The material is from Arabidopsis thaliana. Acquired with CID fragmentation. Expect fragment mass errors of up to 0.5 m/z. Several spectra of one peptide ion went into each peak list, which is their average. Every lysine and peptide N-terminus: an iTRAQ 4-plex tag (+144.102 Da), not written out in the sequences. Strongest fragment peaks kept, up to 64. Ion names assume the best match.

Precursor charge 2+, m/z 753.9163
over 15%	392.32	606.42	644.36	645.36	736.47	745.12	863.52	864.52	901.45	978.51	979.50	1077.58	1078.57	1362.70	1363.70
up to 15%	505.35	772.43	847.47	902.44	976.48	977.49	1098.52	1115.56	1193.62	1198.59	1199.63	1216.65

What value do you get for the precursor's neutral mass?
The expression (m/z − 1.00728) × 2 evaluates to 1505.818 Da.

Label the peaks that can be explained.
  392.32 y2
  505.35 y3
  606.42 y4
  863.52 y6
  978.51 y7
  1077.58 y8
  644.36 b5
  772.43 b6
  901.45 b7
  1115.56 b9
  1216.65 b10
  1098.52 b9-17
  1198.59 b10-18
  745.12 precursor-18(2+)
  645.36 b5 iso1
  864.52 y6 iso1
  902.44 b7 iso1
  979.50 y7 iso1
  1078.57 y8 iso1

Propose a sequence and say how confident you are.
GLDVDQETLTK, probability 99%

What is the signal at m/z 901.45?
The peak at m/z 901.45 is assigned to b7, which represents the first 7 residues (GLDVDQE), charge 1+.

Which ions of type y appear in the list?
y2, y3, y4, y6, y7 and y8.

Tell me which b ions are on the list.
b5, b6, b7, b9 and b10.